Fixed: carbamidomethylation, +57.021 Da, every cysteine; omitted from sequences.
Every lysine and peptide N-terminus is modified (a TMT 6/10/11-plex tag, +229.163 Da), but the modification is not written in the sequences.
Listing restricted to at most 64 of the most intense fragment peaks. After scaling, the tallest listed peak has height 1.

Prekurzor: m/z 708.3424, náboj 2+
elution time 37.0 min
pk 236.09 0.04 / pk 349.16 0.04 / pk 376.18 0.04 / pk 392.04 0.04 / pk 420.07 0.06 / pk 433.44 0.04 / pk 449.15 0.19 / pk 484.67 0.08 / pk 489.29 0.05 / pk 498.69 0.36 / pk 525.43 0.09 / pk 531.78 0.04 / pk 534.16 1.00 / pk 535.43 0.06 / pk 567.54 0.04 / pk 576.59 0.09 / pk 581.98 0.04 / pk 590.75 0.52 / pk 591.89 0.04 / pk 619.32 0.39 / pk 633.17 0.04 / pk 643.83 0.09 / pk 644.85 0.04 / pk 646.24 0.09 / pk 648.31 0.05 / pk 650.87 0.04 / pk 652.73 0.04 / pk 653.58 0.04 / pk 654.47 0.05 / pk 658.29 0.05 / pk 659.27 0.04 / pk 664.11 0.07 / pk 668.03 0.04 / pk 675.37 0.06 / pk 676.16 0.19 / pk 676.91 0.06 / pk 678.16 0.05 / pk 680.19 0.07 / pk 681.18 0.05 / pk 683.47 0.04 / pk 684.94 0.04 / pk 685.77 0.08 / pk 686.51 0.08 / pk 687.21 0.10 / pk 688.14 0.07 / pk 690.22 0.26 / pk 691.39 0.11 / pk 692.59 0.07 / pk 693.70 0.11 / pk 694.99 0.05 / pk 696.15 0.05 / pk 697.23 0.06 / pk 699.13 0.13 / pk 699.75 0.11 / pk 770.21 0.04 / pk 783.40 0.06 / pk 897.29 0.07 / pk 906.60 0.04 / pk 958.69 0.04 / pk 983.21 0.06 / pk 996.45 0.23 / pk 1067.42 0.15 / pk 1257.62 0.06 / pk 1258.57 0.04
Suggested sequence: DVSDHNVALGC - 0.99
Theoretical neutral mass: 1414.6714 Da; Error: -0.8 ppm; Bonds covered: 7 of 10; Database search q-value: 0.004; Neutral mass: 1414.670 Da; Cleavage: one end was not made by the enzyme; Residues whose order the peaks leave open: D1-D4
What each peak is:
534.16 → b8 2+
590.75 → b9 2+
619.32 → b10 2+
498.69 → b7 2+
996.45 → b7
449.15 → b6 2+
1067.42 → b8
699.13 → p-H2O 2+
646.24 → b4
897.29 → b6
420.07 → y4
783.40 → b5
633.17 → y6
349.16 → y3
770.21 → y7
236.09 → y2

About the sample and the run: Taxonomy: Sus scrofa domesticus. Proteolysis: trypsin. Instrument: Orbitrap Fusion Lumos (fragmentation by CID). Fragments were measured at unit resolution, so match them within 0.5 m/z.